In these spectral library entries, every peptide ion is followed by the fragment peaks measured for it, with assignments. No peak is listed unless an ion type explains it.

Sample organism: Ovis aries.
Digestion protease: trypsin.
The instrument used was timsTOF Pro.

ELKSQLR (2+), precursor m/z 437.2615
peak 215.141 2 [a2]
peak 307.684 8 [y5-NH3^2+]
peak 316.197 6 [y5^2+]
peak 416.261 12 [y3]
peak 428.258 9 [parent-H2O^2+]
peak 428.753 3 [parent-NH3^2+]
peak 485.285 6 [y4-H2O]
peak 503.295 100 [y4]
peak 631.388 54 [y5]
peak 744.460 4 [y6]
Estimated confidence: 0.85

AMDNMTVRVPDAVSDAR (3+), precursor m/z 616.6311
peak 246.161 27 [y2]
peak 318.114 15 [b3]
peak 415.704 25 [y8^2+]
peak 431.184 11 [y4-NH3]
peak 448.216 16 [y4]
peak 451.695 15 [b8-NH3^2+]
peak 460.215 17 [b8^2+]
peak 500.739 11 [b9-H2O^2+]
peak 543.287 50 [y10^2+]
peak 618.324 31 [y6]
peak 643.352 100 [y12^2+]
peak 708.861 36 [y13^2+]
peak 733.343 25 [y7]
peak 765.890 47 [y14^2+]
peak 814.885 11 [y15-NH3^2+]
peak 823.413 71 [y15^2+]
peak 929.462 12 [y9]
Estimated confidence: 0.99